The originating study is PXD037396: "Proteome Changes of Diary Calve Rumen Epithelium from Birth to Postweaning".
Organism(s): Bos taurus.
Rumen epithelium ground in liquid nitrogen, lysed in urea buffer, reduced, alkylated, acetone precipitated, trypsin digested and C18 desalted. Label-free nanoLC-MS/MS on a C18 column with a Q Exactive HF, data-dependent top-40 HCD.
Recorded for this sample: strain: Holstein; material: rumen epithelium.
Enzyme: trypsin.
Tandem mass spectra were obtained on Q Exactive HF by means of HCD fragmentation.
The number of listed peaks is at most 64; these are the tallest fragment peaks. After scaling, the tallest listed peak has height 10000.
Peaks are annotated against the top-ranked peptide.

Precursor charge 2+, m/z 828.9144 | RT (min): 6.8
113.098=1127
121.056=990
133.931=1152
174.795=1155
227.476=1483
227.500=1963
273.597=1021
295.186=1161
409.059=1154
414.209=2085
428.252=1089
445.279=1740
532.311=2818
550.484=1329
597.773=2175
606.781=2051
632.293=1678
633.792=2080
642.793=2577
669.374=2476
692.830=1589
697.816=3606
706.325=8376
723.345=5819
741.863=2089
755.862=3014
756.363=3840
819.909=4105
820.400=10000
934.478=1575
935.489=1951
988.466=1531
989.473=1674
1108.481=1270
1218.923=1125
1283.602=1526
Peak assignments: 414.209 b3, 428.252 y4-17, 445.279 y4, 532.311 y5, 597.773 b10-18^2, 606.781 b10^2, 633.792 b11-17^2, 669.374 y6, 697.816 b12-17^2, 706.325 b12^2, 723.345 b6, 755.862 b13^2, 756.363 y13-17^2, 819.909 prec-18^2, 820.400 prec-17^2, 934.478 y8, 988.466 b8, 989.473 b8 iso1, 1108.481 b9-17, 1283.602 b11
Rank 1: QERPPDHQHSAQVK
Probability correct: 99%
Matched intensity: 73%
Backbone bonds with an ion: 8 of 13
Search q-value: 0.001
Measured neutral mass: 1655.814 Da
Residues the ladder does not order: Q1-R3, P4-D6, H7-Q8